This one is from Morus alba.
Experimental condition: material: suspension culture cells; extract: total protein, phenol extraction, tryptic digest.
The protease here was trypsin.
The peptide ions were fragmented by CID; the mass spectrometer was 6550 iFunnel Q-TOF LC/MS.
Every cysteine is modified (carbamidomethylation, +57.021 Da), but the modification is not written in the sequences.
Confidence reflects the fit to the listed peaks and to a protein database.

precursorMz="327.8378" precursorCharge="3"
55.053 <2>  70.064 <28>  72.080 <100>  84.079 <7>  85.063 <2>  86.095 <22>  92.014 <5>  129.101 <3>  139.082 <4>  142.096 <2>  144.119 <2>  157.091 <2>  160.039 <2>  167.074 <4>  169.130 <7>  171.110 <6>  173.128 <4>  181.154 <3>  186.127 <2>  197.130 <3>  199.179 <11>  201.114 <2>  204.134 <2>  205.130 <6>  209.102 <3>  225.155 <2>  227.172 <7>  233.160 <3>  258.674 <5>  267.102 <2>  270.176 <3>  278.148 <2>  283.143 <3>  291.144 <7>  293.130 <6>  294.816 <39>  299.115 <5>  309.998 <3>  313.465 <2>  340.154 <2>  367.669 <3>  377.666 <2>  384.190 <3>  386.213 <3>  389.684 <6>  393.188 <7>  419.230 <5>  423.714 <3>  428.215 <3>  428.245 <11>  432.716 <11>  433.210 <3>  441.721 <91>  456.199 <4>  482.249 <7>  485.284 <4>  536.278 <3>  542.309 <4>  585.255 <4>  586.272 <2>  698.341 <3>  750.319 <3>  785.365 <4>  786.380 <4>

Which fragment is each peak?
70.064 -> immonium P | 72.080 -> immonium V | 84.079 -> immonium K-NH3 | 86.095 -> immonium L/I | 129.101 -> y_1-H2O | 169.130 -> a_2 | 197.130 -> b_2 | 204.134 -> y_2 | 293.130 -> y_5(2+) | 384.190 -> y_7-H2O(2+) | 389.684 -> b_7(2+) | 393.188 -> y_7(2+) | 432.716 -> y_8-H2O(2+) | 433.210 -> y_8-NH3(2+) | 441.721 -> y_8(2+) | 585.255 -> y_5 | 698.341 -> y_6 | 785.365 -> y_7

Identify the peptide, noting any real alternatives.
VPSLEHDGK (confidence 85%); else none of these (confidence 15%)

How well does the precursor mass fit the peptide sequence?
The calculated m/z equals 327.8382; accordingly, the error equals -1.2 ppm.

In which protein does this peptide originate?
glutathione transferase (L484_005714, W9QWL1, Morus notabilis), residues 80 to 88.